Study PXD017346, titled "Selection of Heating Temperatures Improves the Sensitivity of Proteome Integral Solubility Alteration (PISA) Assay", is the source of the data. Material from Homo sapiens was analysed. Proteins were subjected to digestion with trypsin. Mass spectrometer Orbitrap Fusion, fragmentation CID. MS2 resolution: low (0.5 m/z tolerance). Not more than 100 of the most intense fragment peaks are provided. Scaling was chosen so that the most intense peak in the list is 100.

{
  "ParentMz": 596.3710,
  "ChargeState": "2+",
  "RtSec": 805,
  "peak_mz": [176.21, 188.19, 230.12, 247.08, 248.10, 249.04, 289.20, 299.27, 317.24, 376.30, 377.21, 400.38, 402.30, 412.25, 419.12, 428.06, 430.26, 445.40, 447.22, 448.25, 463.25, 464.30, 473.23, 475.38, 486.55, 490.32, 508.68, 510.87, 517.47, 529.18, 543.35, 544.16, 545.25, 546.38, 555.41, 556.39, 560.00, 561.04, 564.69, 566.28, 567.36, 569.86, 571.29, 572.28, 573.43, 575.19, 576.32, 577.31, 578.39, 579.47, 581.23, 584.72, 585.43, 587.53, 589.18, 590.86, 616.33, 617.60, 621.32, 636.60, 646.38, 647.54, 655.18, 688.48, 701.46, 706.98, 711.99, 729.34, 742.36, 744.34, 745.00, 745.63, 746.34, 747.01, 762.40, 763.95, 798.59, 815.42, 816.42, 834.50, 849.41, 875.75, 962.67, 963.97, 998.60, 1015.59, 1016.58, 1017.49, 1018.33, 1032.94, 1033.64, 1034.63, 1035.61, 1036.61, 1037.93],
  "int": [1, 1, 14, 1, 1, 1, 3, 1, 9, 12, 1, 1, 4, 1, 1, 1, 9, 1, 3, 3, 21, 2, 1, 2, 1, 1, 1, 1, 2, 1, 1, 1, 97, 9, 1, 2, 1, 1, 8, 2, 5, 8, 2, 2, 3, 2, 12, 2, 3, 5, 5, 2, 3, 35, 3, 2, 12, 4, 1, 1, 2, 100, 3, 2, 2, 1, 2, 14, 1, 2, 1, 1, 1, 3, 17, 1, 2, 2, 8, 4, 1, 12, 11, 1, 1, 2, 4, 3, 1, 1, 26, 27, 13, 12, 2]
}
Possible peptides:
#1 [+229.1629]-SLDALSK[+229.1629] | 99%
Elemental formula: C47[13C]8H96N10[15N]2O16
Calculated mass: 1190.7276 Da
Share of listed intensity explained: 58%
Bond coverage: 6 of 6
Source protein: T-complex protein 1 subunit zeta (CCT6A, P40227)
Protein positions: 301-307
Organism: Homo sapiens
Stretches of unproven order: none
Annotated peaks: a1+ (289.20); b1+ (317.24); y1+ (376.30); y1+ isotope (377.21); a2+ (402.30); b2+ (430.26); y2+ (463.25); y2+ isotope (464.30); b3+ (545.25); b3+ isotope (546.38); y3+ (576.32); y3+ isotope (577.31); prec-H2O++ (587.53); b4+ (616.33); y4+ (647.54); a5+ (701.46); b5+ (729.34); y5-H2O+ (744.34); y5+ (762.40); b6+ (816.42)